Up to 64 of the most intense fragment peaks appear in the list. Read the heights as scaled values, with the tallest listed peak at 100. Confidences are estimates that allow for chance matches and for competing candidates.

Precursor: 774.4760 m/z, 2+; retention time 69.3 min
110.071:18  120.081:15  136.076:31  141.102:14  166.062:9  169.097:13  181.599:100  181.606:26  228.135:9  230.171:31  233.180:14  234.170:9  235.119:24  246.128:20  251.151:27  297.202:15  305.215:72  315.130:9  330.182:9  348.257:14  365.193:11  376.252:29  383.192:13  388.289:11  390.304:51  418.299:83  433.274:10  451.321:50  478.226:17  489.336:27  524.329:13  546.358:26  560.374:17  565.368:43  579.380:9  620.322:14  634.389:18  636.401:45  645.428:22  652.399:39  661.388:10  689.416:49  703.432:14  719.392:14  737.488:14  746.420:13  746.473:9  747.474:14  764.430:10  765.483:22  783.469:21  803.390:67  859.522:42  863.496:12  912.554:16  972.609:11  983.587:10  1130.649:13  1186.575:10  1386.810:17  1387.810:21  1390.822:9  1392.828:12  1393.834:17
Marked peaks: [(451.321, "y1 +K(+304.21)"), (579.380, "y2 +Q"), (636.401, "y3 +G"), (783.469, "y4 +F"), (983.587, "y6 +SL"), (1130.649, "y7 +F"), (418.299, "b1 +(+304.21)-L"), (565.368, "b2 +F"), (652.399, "b3 +S"), (765.483, "b4 +L"), (912.554, "b5 +F"), (634.389, "b3-H2O"), (747.474, "b4-H2O"), (390.304, "a1"), (737.488, "a4"), (120.081, "Imm-F"), (305.215, "intact tag")]
Possible peptides:
  (+304.21)-LFSLFGQK(+304.21), 99%
Modifications: a TMTpro tag on the N-terminus and a TMTpro tag on K8 | Formula: C62[13C]14H120N12[15N]4O17 | Error: +0.4 ppm | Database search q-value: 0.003 | Taxon: Mus musculus | Measured neutral mass: 1546.937 Da | Residues whose order the peaks leave open: none

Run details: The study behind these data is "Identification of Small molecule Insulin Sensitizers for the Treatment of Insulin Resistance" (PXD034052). The material is from Mus musculus. Recorded for this sample: multiplex: pooled TMTpro-16plex channels of mixed experimental conditions. The proteins had been digested by trypsin. The measurements used Orbitrap Eclipse as the mass spectrometer and HCD for fragmentation.